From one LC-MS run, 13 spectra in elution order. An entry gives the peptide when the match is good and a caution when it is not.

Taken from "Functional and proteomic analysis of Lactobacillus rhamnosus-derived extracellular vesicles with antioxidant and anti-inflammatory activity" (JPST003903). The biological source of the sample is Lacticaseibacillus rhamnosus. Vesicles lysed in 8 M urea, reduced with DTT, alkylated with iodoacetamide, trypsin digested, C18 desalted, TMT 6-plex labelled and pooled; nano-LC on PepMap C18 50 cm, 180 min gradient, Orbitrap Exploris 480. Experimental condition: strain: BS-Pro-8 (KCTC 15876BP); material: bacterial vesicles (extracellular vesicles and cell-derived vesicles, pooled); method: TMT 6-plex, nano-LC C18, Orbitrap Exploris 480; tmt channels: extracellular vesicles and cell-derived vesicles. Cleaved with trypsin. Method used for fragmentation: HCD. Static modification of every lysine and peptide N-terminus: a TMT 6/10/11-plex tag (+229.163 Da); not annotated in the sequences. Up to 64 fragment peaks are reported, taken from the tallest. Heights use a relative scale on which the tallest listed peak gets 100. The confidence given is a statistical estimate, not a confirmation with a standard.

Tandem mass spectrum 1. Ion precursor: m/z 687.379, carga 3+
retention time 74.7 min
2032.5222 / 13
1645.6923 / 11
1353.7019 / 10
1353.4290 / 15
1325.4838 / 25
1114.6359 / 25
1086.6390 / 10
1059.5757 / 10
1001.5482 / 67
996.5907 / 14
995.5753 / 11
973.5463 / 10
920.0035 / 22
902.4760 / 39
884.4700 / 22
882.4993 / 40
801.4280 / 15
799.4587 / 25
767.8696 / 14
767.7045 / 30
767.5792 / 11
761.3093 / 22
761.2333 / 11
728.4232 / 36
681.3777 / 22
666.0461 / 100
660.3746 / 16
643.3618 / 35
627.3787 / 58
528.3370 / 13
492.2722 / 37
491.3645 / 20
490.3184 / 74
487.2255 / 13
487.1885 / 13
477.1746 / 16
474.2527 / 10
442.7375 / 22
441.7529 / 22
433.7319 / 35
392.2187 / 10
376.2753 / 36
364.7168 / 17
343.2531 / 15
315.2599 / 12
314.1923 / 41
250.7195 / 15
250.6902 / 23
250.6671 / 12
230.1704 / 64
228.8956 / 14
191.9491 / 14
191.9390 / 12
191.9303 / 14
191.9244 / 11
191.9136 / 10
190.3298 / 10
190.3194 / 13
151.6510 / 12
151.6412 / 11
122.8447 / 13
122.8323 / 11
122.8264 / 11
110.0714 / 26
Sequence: INAN(+0.98)GTTVIM(+15.99)ATHNK (confident, 99%)
Modified residues: deamidation on N4 and oxidation on M10; Share of listed intensity explained: 56%; Backbone bonds with an ion: 12 of 14; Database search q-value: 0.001
Marked peaks:
y1+ 376.2753
y2+ 490.3184
y3+ 627.3787
y3++ 314.1923
y4+ 728.4232
y4++ 364.7168
y5+ 799.4587
y7+ 1059.5757
b1+ 343.2531
b3+ 528.3370
b4+ 643.3618
b6+ 801.4280
b7+ 902.4760
b8+ 1001.5482
b9+ 1114.6359
y6-CH4SO+ 882.4993
b7-H2O+ 884.4700
a1+ 315.2599
a8+ 973.5463
a9+ 1086.6390
precursor-CH4SO+++ 666.0461
precursor-H2O+++ 681.3777
imm H 110.0714
cleaved tag 230.1704

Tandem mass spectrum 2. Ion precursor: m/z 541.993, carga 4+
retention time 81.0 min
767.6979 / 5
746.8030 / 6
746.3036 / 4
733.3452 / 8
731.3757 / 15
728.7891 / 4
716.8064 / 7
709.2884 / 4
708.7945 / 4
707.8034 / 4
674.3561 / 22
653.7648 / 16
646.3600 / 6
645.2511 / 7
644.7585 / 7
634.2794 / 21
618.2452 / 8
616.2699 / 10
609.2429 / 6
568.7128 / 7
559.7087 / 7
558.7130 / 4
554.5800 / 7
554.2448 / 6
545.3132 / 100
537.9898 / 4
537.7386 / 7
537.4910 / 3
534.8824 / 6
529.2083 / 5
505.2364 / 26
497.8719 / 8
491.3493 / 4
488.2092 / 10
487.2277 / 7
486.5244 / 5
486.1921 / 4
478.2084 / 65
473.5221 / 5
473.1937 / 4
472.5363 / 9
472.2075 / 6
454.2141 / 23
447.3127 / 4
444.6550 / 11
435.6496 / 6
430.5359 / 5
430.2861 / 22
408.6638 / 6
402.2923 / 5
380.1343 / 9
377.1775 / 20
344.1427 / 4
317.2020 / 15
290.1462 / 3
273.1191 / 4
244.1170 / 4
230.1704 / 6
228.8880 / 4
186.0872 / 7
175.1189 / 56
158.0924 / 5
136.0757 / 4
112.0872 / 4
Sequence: SLDEGQAVSYDVEQSDR, carrying a calcium ion in place of two protons (+37.947 Da) at an undetermined site (probable, 90%)
Marked peaks:
y1+ 175.1189
y2+ 290.1462
y3+ 377.1775
y4+ 505.2364
y5+ 634.2794
y6+ 733.3452
y9++ 568.7128
y10++ 618.2452
y11++ 653.7648
y13++ 746.3036
b1+ 317.2020
b2+ 430.2861
b3+ 545.3132
b4+ 674.3561
b5+ 731.3757
y1-NH3+ 158.0924
y2-NH3+ 273.1191
y4-H2O+ 487.2277
y4-NH3+ 488.2092
y4-H2O++ 244.1170
y5-H2O+ 616.2699
y9-H2O++ 559.7087
y10-H2O++ 609.2429
y11-H2O++ 644.7585
y11-NH3++ 645.2511
y12-H2O++ 708.7945
a2+ 402.2923
a4+ 646.3600
precursor-H2O++++ 537.4910
precursor-NH3++++ 537.7386
int(GQ) 186.0872
imm R-NH3 112.0872
imm Y 136.0757
cleaved tag 230.1704
precursor-NH3++++ M+1 537.9898
y13++ M+1 746.8030

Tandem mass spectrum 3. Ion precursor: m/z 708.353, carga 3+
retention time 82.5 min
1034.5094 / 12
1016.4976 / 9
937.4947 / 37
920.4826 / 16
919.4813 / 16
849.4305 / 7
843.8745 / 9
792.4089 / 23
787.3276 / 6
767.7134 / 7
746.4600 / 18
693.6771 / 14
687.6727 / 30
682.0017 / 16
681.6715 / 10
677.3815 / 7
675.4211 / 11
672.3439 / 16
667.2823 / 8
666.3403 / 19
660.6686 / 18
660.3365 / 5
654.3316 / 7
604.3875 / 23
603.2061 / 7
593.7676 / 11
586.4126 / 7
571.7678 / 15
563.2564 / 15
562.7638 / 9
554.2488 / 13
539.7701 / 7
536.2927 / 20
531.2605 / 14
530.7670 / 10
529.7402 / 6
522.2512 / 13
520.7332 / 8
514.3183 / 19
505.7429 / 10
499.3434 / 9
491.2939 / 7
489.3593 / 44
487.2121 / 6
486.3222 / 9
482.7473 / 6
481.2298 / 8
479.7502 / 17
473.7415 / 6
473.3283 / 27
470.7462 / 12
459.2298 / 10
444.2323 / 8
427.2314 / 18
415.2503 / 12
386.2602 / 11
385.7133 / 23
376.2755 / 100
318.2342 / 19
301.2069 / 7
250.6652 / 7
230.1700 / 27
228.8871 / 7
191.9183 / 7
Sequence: not identified

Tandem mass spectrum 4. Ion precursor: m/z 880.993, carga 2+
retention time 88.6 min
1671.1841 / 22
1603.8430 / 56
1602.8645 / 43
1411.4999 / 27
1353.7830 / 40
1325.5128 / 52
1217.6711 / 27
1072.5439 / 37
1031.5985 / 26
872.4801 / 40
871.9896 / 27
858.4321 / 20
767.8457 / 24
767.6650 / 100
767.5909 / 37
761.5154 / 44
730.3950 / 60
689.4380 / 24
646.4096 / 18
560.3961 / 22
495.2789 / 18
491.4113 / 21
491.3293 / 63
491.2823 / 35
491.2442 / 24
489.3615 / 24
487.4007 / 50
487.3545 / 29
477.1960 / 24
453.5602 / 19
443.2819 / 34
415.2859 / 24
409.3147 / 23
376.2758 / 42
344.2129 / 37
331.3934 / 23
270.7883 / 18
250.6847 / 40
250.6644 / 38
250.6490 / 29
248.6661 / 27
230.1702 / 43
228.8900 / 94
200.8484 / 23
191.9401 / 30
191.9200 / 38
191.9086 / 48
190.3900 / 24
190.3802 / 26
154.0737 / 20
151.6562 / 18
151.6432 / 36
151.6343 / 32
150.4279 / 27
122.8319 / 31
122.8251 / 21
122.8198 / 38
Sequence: NVTADQVN(+0.98)EAIK (probable, 95%)
Modified residues: deamidation on N8; Share of listed intensity explained: 24%; Backbone bonds with an ion: 8 of 11
Marked peaks:
y1+ 376.2758
y2+ 489.3615
y3+ 560.3961
y4+ 689.4380
y7+ 1031.5985
y9+ 1217.6711
b1+ 344.2129
b2+ 443.2819
b5+ 730.3950
b8+ 1072.5439
a2+ 415.2859
precursor-H2O++ 871.9896
precursor-NH3++ 872.4801
cleaved tag 230.1702

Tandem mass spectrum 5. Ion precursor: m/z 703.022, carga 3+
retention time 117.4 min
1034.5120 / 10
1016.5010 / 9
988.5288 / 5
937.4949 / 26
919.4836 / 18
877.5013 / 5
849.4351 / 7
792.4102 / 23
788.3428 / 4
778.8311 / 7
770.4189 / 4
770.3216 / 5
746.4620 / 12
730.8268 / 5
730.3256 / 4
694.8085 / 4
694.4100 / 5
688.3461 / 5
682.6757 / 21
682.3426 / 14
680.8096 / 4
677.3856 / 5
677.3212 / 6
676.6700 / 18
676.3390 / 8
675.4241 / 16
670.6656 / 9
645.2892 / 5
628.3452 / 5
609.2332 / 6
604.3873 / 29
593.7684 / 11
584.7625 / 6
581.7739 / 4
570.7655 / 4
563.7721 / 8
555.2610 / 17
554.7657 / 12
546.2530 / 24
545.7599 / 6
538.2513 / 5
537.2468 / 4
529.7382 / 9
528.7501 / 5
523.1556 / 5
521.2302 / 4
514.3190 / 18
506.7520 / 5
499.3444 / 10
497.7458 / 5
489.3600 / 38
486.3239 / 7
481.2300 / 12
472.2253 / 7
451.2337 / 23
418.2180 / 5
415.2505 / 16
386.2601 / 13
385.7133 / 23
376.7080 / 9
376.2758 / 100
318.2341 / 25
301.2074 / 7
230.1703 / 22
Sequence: ANVYDTANQMAADIK + an aluminium ion in place of three protons (+23.958 Da) (site open) (probable, 90%)
Marked peaks:
y1+ 376.2758
y2+ 489.3600
y3+ 628.3452
y5+ 770.4189
y5++ 385.7133
y6++ 451.2337
b1+ 301.2074
b2+ 415.2505
b3+ 514.3190
b4+ 677.3856
b5+ 792.4102
y5-H2O++ 376.7080
y7-NH3++ 506.7520
y8-NH3++ 563.7721
a3+ 486.3239
cleaved tag 230.1703

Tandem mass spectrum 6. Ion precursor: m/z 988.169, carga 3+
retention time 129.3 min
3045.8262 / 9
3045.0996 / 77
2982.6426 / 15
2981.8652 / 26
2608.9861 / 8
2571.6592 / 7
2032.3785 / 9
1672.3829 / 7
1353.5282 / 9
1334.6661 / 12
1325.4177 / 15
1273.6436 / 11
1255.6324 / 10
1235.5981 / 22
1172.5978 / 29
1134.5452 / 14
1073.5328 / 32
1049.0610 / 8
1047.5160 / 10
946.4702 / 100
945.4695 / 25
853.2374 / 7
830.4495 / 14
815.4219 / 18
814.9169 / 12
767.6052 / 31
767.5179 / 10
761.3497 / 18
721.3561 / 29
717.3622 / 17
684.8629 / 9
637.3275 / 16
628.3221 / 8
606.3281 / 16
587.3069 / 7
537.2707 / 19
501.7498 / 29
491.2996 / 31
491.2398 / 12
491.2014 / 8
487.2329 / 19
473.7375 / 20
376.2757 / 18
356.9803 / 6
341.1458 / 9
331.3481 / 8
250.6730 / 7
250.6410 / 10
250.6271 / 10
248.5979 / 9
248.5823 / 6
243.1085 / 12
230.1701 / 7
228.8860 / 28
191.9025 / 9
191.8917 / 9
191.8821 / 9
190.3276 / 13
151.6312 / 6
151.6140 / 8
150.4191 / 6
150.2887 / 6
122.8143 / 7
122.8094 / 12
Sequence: DDSGILDGAVTLNQVTSTPQN(+0.98)DDK (confident, 99%)
Modified residues: deamidation on N21; Share of listed intensity explained: 43%; Backbone bonds with an ion: 15 of 23; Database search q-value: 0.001
Marked peaks:
y1+ 376.2757
y2+ 491.2996
y3+ 606.3281
y4+ 721.3561
y6+ 946.4702
y6++ 473.7375
y7+ 1047.5160
y8+ 1134.5452
y9+ 1235.5981
y10+ 1334.6661
b5+ 717.3622
b6+ 830.4495
b7+ 945.4695
b9+ 1073.5328
b10+ 1172.5978
b11+ 1273.6436
b11-H2O+ 1255.6324
int(NQ) 243.1085
int(PQN(+0.98)) 341.1458
cleaved tag 230.1701

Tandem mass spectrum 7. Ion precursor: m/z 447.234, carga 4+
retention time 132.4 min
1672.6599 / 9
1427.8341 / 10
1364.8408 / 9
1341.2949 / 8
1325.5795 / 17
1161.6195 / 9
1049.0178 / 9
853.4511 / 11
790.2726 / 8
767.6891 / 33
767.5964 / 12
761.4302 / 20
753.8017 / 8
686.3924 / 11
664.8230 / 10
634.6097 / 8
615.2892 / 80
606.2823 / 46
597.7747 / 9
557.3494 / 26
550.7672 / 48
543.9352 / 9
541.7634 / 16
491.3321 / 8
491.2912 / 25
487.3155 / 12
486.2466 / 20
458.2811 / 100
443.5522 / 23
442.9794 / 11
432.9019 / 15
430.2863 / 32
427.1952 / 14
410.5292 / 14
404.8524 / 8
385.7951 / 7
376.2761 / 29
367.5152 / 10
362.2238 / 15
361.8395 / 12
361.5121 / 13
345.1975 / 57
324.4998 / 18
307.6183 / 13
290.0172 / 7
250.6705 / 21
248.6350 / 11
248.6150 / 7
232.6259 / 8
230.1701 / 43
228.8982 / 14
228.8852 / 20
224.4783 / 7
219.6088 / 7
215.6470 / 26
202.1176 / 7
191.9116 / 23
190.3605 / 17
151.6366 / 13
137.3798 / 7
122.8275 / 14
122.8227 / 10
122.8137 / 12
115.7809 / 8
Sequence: DIVEEVMQQAK, carrying a calcium ion in place of two protons (+37.947 Da) at an undetermined site (probable, 90%)
Marked peaks:
y1+ 376.2761
y7++ 550.7672
y8++ 615.2892
y9++ 664.8230
b1+ 345.1975
b2+ 458.2811
b3+ 557.3494
b4+ 686.3924
y2-NH3++ 215.6470
y7-H2O++ 541.7634
y8-H2O++ 606.2823
a2+ 430.2863
precursor-NH3++++ 442.9794
cleaved tag 230.1701

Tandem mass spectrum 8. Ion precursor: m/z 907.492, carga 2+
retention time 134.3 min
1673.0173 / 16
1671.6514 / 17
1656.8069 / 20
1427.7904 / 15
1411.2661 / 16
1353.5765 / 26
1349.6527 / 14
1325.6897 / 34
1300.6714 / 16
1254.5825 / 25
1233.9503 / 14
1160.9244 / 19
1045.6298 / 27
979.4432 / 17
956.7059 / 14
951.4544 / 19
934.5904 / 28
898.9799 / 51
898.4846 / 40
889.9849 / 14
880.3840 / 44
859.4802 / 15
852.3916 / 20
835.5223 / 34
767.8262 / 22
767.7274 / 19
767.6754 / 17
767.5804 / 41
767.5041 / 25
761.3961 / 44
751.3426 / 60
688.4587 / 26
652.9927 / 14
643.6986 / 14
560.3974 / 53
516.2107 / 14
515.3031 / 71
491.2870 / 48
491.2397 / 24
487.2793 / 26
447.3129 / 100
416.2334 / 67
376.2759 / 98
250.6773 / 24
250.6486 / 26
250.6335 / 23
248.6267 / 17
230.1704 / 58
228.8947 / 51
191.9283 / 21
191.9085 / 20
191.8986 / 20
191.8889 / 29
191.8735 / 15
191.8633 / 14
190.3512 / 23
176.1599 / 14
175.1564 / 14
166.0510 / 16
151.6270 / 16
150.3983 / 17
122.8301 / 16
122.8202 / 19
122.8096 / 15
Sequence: ADVPDEVFQLAK + an aluminium ion in place of three protons (+23.958 Da) (site open) (probable, 90%)
Marked peaks:
y1+ 376.2759
y2+ 447.3129
y3+ 560.3974
y4+ 688.4587
y5+ 835.5223
y6+ 934.5904
b2+ 416.2334
b3+ 515.3031
b5+ 751.3426
b6+ 880.3840
b7+ 979.4432
b9+ 1254.5825
y7-H2O+ 1045.6298
b10-H2O+ 1349.6527
a6+ 852.3916
a7+ 951.4544
precursor-H2O++ 898.4846
precursor-NH3++ 898.9799
cleaved tag 230.1704

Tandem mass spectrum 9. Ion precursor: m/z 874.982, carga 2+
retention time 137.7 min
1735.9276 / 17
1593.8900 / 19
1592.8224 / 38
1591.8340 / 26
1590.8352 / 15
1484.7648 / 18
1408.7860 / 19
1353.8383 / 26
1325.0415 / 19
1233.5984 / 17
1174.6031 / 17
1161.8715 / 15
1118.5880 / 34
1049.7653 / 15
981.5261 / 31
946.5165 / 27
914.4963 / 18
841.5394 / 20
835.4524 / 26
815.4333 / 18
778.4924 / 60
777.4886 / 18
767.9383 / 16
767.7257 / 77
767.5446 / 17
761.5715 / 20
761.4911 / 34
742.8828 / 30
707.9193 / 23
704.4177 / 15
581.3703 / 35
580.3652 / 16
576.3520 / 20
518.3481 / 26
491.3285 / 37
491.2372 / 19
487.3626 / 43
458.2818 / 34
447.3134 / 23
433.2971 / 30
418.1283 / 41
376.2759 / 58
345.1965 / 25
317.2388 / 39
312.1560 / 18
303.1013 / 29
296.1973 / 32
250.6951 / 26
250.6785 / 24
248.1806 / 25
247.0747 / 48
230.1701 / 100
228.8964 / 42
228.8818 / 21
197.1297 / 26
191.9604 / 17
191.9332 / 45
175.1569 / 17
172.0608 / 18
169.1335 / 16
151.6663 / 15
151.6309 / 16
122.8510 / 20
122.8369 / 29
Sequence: DIVEEVMQQ(+0.98)AK (likely, 80%); alternatively DIVEEVMQ(+0.98)QAK (unlikely, 5%); alternatively anything else (unlikely, 15%)
Localization is not certain.
Marked peaks (best match):
y1+ 376.2759
y2+ 447.3134
y3+ 576.3520
y4+ 704.4177
y5+ 835.4524
b1+ 345.1965
b2+ 458.2818
b5+ 815.4333
b6+ 914.4963
y8-H2O+ 1174.6031
cleaved tag 230.1701

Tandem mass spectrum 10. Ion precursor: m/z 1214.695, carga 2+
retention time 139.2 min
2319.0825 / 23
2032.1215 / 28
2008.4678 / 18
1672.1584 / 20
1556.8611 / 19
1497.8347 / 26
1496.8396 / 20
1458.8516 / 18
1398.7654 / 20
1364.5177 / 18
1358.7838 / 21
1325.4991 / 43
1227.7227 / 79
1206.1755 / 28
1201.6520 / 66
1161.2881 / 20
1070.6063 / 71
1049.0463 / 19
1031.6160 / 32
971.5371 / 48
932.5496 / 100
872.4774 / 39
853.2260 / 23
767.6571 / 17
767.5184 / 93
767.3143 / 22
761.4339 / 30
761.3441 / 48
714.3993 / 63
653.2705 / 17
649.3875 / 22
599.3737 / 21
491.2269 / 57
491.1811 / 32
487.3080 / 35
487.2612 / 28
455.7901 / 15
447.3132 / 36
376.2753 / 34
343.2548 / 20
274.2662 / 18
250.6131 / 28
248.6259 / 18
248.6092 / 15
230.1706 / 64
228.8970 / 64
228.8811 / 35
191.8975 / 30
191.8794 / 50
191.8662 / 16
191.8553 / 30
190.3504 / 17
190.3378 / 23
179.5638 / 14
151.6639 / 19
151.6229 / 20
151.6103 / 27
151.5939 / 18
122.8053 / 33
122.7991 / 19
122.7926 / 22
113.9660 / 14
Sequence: LQQN(+0.98)GTVVMPVVPSVAMAK (confident, 99%)
Modified residues: deamidation on N4; Share of listed intensity explained: 40%; Backbone bonds with an ion: 12 of 18; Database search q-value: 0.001
Marked peaks:
y1+ 376.2753
y2+ 447.3132
y4+ 649.3875
y7+ 932.5496
y8+ 1031.6160
y10+ 1227.7227
y11+ 1358.7838
b1+ 343.2548
b3+ 599.3737
b4+ 714.3993
b6+ 872.4774
b7+ 971.5371
b8+ 1070.6063
b9+ 1201.6520
b12+ 1496.8396
precursor-NH3++ 1206.1755
cleaved tag 230.1706
b12+ M+1 1497.8347

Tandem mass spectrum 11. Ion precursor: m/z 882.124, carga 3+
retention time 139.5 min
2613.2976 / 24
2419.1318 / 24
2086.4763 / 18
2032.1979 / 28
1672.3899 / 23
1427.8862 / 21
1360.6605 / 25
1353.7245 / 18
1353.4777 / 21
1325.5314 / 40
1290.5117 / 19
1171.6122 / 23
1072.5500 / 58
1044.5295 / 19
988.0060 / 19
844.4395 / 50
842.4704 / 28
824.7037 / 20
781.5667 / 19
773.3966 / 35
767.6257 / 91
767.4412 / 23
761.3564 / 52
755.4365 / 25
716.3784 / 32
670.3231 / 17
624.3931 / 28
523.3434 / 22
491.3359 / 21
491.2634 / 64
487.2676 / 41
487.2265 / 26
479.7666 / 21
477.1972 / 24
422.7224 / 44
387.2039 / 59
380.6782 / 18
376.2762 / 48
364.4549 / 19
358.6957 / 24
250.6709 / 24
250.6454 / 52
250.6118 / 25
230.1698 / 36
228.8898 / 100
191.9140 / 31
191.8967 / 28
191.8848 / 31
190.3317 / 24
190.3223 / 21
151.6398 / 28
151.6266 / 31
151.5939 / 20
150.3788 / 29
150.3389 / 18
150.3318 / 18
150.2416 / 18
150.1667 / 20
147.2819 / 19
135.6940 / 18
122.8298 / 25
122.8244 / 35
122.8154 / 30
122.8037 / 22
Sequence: N(+0.98)GTNVGAIDVISGATDSSMTFK (likely, 80%); alternatively NGTN(+0.98)VGAIDVISGATDSSMTFK (unlikely, 10%)
Localization is not certain.
Marked peaks (best match):
y1+ 376.2762
y2+ 523.3434
y3+ 624.3931
y4+ 755.4365
y5+ 842.4704
y7+ 1044.5295
y11+ 1360.6605
b5+ 716.3784
b6+ 773.3966
b7+ 844.4395
b9+ 1072.5500
b10+ 1171.6122
b12-H2O+ 1353.7245
cleaved tag 230.1698

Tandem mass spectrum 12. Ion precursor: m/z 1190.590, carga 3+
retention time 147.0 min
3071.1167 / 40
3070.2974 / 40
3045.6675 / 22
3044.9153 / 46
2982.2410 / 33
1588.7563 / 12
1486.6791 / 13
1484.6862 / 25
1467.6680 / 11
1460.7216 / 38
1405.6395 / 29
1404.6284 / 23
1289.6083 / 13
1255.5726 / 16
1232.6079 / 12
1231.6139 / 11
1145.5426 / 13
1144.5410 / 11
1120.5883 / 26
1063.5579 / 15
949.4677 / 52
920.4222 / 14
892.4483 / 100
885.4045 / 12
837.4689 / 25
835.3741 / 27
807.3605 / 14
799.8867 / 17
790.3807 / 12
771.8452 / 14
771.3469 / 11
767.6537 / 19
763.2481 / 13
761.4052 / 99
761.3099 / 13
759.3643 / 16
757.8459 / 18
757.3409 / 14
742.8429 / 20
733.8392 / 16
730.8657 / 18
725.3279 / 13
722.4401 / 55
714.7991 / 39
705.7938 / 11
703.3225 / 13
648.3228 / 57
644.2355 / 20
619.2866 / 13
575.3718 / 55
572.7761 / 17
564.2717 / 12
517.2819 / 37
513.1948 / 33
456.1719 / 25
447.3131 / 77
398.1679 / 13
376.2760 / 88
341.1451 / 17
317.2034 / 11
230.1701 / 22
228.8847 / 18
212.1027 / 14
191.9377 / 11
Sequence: SAEMIMGPQDDIATVALLPNEGPEDFQAK, carrying an aluminium ion in place of three protons (+23.958 Da) at an undetermined site (probable, 90%)
Marked peaks:
y1+ 376.2760
y2+ 447.3131
y3+ 575.3718
y4+ 722.4401
y5+ 837.4689
y7+ 1063.5579
y8+ 1120.5883
y11+ 1484.6862
y11++ 742.8429
b1+ 317.2034
b3+ 517.2819
b4+ 648.3228
b5+ 761.4052
b6+ 892.4483
b7+ 949.4677
b10+ 1289.6083
b11+ 1404.6284
b13+ 1588.7563
y9-H2O+ 1255.5726
y11-H2O++ 733.8392
y12-H2O++ 790.3807
int(PN) 212.1027
int(PQD) 341.1451
int(GPQD) 398.1679
int(PQDD) 456.1719
cleaved tag 230.1701
b11+ M+1 1405.6395

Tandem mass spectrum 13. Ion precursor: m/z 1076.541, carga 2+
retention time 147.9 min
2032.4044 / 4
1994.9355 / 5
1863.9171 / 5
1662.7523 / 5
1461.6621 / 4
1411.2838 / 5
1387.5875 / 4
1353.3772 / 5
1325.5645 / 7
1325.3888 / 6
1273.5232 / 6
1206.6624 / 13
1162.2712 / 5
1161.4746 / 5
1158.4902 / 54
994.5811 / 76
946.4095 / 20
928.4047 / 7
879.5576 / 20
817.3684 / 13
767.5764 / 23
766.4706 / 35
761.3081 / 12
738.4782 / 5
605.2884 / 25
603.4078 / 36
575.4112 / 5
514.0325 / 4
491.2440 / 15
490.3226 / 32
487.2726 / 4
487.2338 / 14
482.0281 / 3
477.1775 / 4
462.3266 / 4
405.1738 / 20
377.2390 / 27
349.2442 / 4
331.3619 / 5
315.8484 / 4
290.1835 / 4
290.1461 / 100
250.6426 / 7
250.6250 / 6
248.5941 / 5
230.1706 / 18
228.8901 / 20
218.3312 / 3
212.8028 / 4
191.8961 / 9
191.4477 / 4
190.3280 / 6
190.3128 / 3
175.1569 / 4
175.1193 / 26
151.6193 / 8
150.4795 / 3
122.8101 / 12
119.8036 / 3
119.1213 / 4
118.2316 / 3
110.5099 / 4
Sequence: FLLYIDPDEPDSIN(+0.98)DR (confident, 99%)
Modified residues: deamidation on N14; Share of listed intensity explained: 68%; Backbone bonds with an ion: 12 of 15; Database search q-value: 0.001
Marked peaks:
y1+ 175.1193
y2+ 290.1461
y3+ 405.1738
y5+ 605.2884
y7+ 817.3684
y8+ 946.4095
y10+ 1158.4902
y11+ 1273.5232
y14+ 1662.7523
b1+ 377.2390
b2+ 490.3226
b3+ 603.4078
b4+ 766.4706
b5+ 879.5576
b6+ 994.5811
b8+ 1206.6624
y8-H2O+ 928.4047
a1+ 349.2442
a2+ 462.3266
a3+ 575.4112
a4+ 738.4782
cleaved tag 230.1706